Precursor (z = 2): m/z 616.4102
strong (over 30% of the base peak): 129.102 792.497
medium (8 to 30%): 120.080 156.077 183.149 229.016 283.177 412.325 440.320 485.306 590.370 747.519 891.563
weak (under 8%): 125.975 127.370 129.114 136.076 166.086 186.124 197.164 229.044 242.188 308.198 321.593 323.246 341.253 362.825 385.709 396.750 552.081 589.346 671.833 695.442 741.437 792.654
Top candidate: KIVVPPLPGKAL - 90%
Modifications: none; Explained intensity: 52%; Cleavages seen: 5 of 11; Protein match: Sorting nexin-12 (SNX12, Q9UMY4); Protein positions: 87-98; Protein's organism: Homo sapiens; Measured neutral mass: 1230.806 Da; Order taken from the database: K1-I2, P6-L7, P8-L12
Ion assignments: 792.497 = y8, 440.320 = b4, 485.306 = y5, 412.325 = a4, 747.519 = b7, 283.177 = int(PGK), 891.563 = y9, 323.246 = b3-H2O, 341.253 = b3, 308.198 = int(PPL), 695.442 = y7, 186.124 = int(GK), 396.750 = y8++, 242.188 = b2

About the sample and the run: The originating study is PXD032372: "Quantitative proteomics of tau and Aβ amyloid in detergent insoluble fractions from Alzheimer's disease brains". Sample source (organism): Homo sapiens. Experimental condition: material: frontal cortex; clinical group: Alzheimer's disease. Proteins were digested with Lys-N. Instrument: Orbitrap Eclipse; fragmentation: HCD.